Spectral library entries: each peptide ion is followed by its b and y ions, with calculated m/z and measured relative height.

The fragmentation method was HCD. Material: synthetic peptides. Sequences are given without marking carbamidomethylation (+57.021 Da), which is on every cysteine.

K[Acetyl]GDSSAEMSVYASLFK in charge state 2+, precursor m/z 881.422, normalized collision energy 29
[343.161,100] b3
[728.398,60] y6
[1174.581,56] y10
[1045.539,55] y9
[228.134,51] b2
[914.498,51] y8
[1245.618,49] y11
[494.297,43] y4
[1332.650,40] y12
[294.181,35] y2
[565.334,30] y5
[430.193,29] b4
[1419.682,21] y13
[827.466,20] y7
[407.265,19] y3
[717.305,16] b7
[1534.709,15] y14
[1591.731,14] y15
[588.262,13] b6
[147.113,10] y1
[517.225,9] b5
[848.345,5] b8
[1034.446,5] b10
[935.378,3] b9

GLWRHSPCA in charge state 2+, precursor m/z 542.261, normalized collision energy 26
[347.138,100] y3
[737.384,97] b6
[497.737,68] b8 2+
[650.352,31] b5
[457.208,25] y7 2+
[434.170,22] y4
[913.410,22] y7
[250.086,14] y2
[513.293,14] b4
[727.330,14] y6
[417.722,12] b7 2+
[513.751,11] y8 2+
[369.196,9] b6 2+
[171.113,7] b2
[571.229,6] y5

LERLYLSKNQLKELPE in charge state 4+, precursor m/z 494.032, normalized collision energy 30
[245.113,100] y2
[577.005,85] b14 3+
[577.665,47] y14 3+
[808.462,37] b13 2+
[539.310,36] b13 3+
[675.382,36] b5
[620.679,23] y15 3+
[679.893,23] b11 2+
[743.941,20] b12 2+
[615.335,17] y5
[623.351,15] b10 2+
[148.060,14] y1
[788.466,14] b6
[512.319,13] b4
[593.327,13] y10 2+
[399.235,10] b3
[875.499,10] b7
[649.869,9] y11 2+
[243.134,7] b2
[338.195,7] b5 2+
[559.322,7] b9 2+
[609.356,6] b15 3+
[358.197,4] y3
[394.737,4] b6 2+
[502.300,4] b8 2+
[728.419,4] y6
[496.296,3] b12 3+
[549.811,3] y9 2+
[1003.594,3] b8
[200.121,2] b3 2+
[256.663,2] b4 2+
[438.253,2] b7 2+
[485.764,2] y8 2+
[970.520,2] y8